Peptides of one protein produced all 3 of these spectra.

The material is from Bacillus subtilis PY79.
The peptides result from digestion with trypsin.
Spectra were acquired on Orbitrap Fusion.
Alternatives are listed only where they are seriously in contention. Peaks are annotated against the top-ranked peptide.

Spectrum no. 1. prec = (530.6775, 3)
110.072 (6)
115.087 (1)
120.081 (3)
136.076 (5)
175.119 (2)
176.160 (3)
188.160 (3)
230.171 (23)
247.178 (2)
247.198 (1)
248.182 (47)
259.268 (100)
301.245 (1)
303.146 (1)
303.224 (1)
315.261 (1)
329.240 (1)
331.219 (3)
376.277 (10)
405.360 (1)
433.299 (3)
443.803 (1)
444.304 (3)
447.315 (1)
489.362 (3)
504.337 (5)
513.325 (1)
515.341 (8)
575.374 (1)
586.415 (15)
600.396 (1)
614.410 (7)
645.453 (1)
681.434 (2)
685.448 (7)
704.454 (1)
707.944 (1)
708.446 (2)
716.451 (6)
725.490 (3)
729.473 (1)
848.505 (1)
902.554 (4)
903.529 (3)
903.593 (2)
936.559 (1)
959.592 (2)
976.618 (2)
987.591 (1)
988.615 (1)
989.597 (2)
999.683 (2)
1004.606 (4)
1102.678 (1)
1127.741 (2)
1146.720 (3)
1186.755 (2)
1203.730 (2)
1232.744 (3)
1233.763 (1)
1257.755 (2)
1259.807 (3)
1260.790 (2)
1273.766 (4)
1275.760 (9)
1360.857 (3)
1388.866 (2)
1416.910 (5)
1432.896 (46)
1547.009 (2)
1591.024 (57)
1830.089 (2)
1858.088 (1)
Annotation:
y1: 376.277
y2: 489.362
y3: 586.415
y6: 976.618
y8: 1146.720
y9: 1259.807
b1: 331.219
b2: 444.304
b3: 515.341
b4: 614.410
b5: 685.448
b6: 848.505
b7: 1004.606
y4-NH3: 725.490
y6-NH3: 959.592
b7-NH3: 987.591
a1: 303.224
imm(Y): 136.076
intact tag: 230.171
Ranked matches:
1. [TMT6plex]-TIAVAYRPIK[TMT6plex] - 99%

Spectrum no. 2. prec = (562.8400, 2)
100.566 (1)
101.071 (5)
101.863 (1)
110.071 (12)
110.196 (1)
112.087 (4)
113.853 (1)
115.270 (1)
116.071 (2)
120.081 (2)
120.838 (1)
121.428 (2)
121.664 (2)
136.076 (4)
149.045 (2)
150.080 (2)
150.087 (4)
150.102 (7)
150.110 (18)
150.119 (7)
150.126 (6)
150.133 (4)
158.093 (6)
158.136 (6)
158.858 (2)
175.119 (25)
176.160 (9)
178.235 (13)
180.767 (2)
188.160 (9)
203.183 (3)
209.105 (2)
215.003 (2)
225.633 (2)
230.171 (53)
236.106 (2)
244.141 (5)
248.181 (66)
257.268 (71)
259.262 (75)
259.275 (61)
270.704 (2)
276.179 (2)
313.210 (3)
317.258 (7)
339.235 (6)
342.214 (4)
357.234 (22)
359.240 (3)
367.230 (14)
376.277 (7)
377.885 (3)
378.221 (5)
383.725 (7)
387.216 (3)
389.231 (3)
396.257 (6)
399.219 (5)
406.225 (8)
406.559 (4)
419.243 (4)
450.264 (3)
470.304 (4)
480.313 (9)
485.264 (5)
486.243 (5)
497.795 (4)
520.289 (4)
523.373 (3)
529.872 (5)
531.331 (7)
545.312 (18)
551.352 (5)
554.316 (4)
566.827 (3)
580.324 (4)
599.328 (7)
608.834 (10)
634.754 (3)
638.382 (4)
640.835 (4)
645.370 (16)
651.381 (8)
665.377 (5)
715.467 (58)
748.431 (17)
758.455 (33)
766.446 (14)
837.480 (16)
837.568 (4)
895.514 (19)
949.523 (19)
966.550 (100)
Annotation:
y1: 175.119
y3: 359.240
y6: 645.370
y7: 758.455
b1: 367.230
b2: 480.313
b3: 551.352
b4: 638.382
b5: 766.446
b5^2: 383.725
b6: 837.480
b6^2: 419.243
y1-NH3: 158.093
y3-NH3: 342.214
b5-H2O: 748.431
a1: 339.235
imm(Q): 101.071
imm(H): 110.071
imm(R-NH3): 112.087
intact tag: 230.171
Ranked matches:
1. [TMT6plex]-HLASQALR - 99%

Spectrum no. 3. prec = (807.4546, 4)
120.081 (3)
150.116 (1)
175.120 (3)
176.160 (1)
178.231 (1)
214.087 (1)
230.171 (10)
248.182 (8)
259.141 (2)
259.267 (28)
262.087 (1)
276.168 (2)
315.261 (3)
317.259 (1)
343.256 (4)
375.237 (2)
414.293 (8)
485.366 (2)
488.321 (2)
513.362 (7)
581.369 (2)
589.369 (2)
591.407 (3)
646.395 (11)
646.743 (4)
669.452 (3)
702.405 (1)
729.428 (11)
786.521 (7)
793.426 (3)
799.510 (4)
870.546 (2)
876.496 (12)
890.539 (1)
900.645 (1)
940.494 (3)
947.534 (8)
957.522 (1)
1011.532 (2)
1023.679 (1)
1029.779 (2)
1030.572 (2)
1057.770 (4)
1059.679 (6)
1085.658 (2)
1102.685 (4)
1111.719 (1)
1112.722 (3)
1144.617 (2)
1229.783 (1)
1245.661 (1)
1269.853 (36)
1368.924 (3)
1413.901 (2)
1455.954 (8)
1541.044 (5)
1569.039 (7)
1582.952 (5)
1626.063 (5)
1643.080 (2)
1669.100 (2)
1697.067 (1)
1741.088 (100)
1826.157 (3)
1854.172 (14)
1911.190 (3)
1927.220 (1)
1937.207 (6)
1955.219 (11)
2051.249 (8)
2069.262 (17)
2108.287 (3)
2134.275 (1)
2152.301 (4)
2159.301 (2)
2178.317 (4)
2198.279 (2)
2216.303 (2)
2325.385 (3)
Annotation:
y1: 175.120
y2: 276.168
y3: 375.237
y4: 488.321
y5: 589.369
y6: 646.395
y7: 793.426
y8: 940.494
y9: 1011.532
b1: 343.256
b3: 1057.770
b5: 1269.853
b6: 1368.924
b7: 1455.954
b8: 1569.039
b9: 1626.063
b10: 1741.088
b11: 1854.172
b12: 1955.219
b13: 2069.262
b14: 2216.303
y2-NH3: 259.141
y7-CH4SO: 729.428
y8-CH4SO: 876.496
y9-CH4SO: 947.534
b12-H2O: 1937.207
b13-H2O: 2051.249
b14-CH4SO: 2152.301
b14-H2O: 2198.279
a1: 315.261
a3: 1029.779
a8: 1541.044
a12: 1927.220
int. NM[Oxidation]: 262.087
imm(F): 120.081
intact tag: 230.171
Ranked matches:
1. [TMT6plex]-LK[TMT6plex]K[TMT6plex]PDVSLGDITNM[Oxidation]AFM[Oxidation]GTIVTR - 90%

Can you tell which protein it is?
Calcium-transporting ATPase (yloB, O34431).

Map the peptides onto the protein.
LKKPDVSLGDITNMAFMGTIVTR (179-201), HLASQALR (494-501), TIAVAYRPIK (502-511).

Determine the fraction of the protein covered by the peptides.
5% (41 of 890 residues).